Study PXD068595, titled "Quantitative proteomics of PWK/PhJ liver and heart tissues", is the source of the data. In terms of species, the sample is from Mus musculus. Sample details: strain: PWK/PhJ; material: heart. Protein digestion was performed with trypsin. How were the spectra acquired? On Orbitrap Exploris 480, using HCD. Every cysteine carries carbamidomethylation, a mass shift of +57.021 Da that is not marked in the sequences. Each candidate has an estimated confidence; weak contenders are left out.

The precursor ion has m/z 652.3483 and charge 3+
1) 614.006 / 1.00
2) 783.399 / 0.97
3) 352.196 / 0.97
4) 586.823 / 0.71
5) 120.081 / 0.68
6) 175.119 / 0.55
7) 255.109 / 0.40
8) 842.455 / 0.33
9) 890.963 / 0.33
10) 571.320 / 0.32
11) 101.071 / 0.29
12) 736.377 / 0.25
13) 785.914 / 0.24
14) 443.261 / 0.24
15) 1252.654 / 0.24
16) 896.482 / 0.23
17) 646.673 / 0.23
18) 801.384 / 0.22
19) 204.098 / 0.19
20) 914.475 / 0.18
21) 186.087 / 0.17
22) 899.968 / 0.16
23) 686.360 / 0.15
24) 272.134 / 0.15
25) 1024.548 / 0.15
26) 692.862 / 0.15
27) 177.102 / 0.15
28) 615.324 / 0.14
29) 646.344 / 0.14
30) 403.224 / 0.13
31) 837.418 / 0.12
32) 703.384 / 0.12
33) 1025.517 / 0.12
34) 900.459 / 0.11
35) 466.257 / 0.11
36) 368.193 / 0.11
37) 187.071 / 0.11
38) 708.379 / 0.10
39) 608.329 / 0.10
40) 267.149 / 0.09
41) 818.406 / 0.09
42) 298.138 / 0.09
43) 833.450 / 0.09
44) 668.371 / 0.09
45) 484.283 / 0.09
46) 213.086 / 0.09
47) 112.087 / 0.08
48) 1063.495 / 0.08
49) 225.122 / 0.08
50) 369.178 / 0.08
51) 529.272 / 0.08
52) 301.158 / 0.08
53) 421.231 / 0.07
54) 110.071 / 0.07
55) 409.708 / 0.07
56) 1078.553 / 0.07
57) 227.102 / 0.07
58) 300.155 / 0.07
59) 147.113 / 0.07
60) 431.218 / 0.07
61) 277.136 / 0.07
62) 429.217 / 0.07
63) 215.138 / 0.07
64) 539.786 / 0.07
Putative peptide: DRIVSPDLQLDASVRDR
Est. probability: 99%
Runners-up: n/a
Chemical formula: C81H139N27O29; Calculated monoisotopic mass: 1954.0232 Da; Mass error: -0.1 ppm; Matched intensity: 72%; Bond coverage: 13 of 16; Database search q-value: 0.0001; Taxon: Mus musculus; Measured neutral mass: 1954.023 Da
Fragment annotation:
1) 614.006 / 1.00 [y16 3+]
2) 783.399 / 0.97 [b7]
3) 352.196 / 0.97 [y6 2+]
4) 586.823 / 0.71 [y10 2+]
5) 120.081 / 0.68 [?]
6) 175.119 / 0.55 [y1]
7) 255.109 / 0.40 [b2-NH3]
8) 842.455 / 0.33 [y15 2+]
9) 890.963 / 0.33 [b16 2+]
10) 571.320 / 0.32 [b5]
11) 101.071 / 0.29 [immonium Q]
12) 736.377 / 0.25 [y13 2+]
13) 785.914 / 0.24 [y14 2+]
14) 443.261 / 0.24 [?]
15) 1252.654 / 0.24 [b11]
16) 896.482 / 0.23 [b8]
17) 646.673 / 0.23 [precursor-NH3 3+]
18) 801.384 / 0.22 [y7-NH3]
19) 204.098 / 0.19 [?]
20) 914.475 / 0.18 [y8-NH3]
21) 186.087 / 0.17 [?]
22) 899.968 / 0.16 [?]
23) 686.360 / 0.15 [y6-NH3]
24) 272.134 / 0.15 [b2]
25) 1024.548 / 0.15 [b9]
26) 692.862 / 0.15 [y12 2+]
27) 177.102 / 0.15 [?]
28) 615.324 / 0.14 [y5-NH3]
29) 646.344 / 0.14 [precursor-H2O 3+]
30) 403.224 / 0.13 [?]
31) 837.418 / 0.12 [?]
32) 703.384 / 0.12 [y6]
33) 1025.517 / 0.12 [?]
34) 900.459 / 0.11 [?]
35) 466.257 / 0.11 [?]
36) 368.193 / 0.11 [b3-NH3]
37) 187.071 / 0.11 [internal DA]
38) 708.379 / 0.10 [?]
39) 608.329 / 0.10 [?]
40) 267.149 / 0.09 [?]
41) 818.406 / 0.09 [y7]
42) 298.138 / 0.09 [?]
43) 833.450 / 0.09 [b15 2+]
44) 668.371 / 0.09 [b6]
45) 484.283 / 0.09 [b4]
46) 213.086 / 0.09 [internal PD]
47) 112.087 / 0.08 [immonium R-NH3]
48) 1063.495 / 0.08 [?]
49) 225.122 / 0.08 [?]
50) 369.178 / 0.08 [?]
51) 529.272 / 0.08 [?]
52) 301.158 / 0.08 [?]
53) 421.231 / 0.07 [?]
54) 110.071 / 0.07 [?]
55) 409.708 / 0.07 [y7 2+]
56) 1078.553 / 0.07 [?]
57) 227.102 / 0.07 [?]
58) 300.155 / 0.07 [internal LDA]
59) 147.113 / 0.07 [?]
60) 431.218 / 0.07 [?]
61) 277.136 / 0.07 [?]
62) 429.217 / 0.07 [y3-NH3]
63) 215.138 / 0.07 [?]
64) 539.786 / 0.07 [?]